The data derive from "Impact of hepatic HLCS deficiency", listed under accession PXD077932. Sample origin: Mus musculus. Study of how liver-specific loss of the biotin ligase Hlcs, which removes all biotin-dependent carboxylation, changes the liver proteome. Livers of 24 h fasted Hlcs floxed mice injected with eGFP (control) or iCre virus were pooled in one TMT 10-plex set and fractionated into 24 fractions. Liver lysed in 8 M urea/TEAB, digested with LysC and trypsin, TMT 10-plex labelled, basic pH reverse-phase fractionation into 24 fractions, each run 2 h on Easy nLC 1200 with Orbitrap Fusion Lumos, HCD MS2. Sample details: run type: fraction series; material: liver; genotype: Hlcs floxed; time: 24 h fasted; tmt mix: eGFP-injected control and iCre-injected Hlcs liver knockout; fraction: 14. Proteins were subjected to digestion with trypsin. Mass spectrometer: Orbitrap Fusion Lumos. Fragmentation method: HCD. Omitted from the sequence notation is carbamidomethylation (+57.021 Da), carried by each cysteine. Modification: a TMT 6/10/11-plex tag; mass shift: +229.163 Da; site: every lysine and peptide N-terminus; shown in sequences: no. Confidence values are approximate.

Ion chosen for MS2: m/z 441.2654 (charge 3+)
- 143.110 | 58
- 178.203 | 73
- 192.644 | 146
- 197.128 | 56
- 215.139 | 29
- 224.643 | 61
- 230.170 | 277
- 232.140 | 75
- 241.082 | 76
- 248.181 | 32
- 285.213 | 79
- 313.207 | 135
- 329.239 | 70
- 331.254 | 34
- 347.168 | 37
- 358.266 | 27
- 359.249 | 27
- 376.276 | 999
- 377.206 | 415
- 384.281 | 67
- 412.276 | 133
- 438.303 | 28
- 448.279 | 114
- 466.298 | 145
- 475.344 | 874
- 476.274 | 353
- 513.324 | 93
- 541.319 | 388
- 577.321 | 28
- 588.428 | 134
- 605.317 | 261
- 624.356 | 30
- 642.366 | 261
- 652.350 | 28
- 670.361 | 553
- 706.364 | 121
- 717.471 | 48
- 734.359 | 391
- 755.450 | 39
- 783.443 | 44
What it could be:
1) M[Oxidation]VEEIVK 0.99
Mods: oxidation on M1
Calculated monoisotopic mass: 1320.7729 Da
Cleavages seen: 6 of 6
Source protein: Fibrinogen gamma chain (Fgg, Q8VCM7)
Taxon: Mus musculus
Neutral mass: 1320.774 Da
Marked peaks: y1 (376.276), y2 (475.344), b4-CH4SO (670.361), b1 (377.206), b4 (734.359), b3-CH4SO (541.319), b2 (476.274), whole tag (230.170), b3 (605.317), y3 (588.428), b2-CH4SO (412.276), a4 (706.364), a2 (448.279), y4 (717.471), b5-CH4SO (783.443), a3 (577.321), y1-H2O (358.266), y1-NH3 (359.249)